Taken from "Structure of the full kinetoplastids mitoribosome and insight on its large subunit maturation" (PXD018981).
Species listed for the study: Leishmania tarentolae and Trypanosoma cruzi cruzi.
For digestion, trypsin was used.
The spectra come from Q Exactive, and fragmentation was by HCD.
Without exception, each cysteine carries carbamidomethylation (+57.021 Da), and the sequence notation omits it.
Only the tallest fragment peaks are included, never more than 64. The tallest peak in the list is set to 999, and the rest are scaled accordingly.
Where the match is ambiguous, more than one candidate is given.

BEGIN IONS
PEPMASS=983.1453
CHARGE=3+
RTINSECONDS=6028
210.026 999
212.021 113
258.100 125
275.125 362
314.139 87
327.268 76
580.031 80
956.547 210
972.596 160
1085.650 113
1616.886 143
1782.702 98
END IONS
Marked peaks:
y9	972.596
y10 +L	1085.650
y16	1616.886
b2 +HH	275.125
Sequences that fit:
  HHTSSGTGLSNDHGSSDNALSLTALQLAR 0.60
Measured neutral mass: 2946.414 Da